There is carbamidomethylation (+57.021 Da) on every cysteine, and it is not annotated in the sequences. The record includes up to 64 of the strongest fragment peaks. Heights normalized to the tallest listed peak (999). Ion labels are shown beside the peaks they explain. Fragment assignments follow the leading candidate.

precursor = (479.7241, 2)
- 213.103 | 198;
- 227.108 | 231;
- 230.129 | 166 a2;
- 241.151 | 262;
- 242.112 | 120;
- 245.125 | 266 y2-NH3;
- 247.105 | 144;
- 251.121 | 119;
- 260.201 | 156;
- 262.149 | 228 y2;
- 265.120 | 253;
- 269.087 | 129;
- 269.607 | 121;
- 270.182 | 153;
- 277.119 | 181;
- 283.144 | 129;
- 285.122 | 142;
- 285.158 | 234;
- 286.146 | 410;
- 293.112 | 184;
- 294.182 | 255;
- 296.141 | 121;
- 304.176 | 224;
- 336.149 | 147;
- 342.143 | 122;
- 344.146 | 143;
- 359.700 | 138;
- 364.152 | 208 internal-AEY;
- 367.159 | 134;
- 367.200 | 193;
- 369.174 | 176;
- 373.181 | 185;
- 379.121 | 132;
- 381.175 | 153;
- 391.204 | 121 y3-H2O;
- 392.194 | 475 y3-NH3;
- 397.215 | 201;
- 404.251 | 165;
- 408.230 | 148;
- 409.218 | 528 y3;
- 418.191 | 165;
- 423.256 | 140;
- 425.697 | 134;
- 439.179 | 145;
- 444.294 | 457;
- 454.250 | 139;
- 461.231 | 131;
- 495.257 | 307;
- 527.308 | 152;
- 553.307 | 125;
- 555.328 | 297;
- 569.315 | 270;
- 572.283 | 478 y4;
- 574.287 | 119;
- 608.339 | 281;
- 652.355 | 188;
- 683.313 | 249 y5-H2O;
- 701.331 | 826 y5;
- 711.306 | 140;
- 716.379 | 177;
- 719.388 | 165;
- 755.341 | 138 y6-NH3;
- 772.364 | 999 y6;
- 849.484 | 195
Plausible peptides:
  WAEYFSR	high, 98%
Formula: C46H59N11O12
Bond coverage: 5 of 6
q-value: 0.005
Observed mass: 957.434 Da
Residues whose order the peaks leave open: S6-R7

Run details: organism=Arabidopsis thaliana. The sample: extract: IgG bead affinity purification, in-gel tryptic digest. Enzymatic digestion was performed using trypsin. MS used: maXis.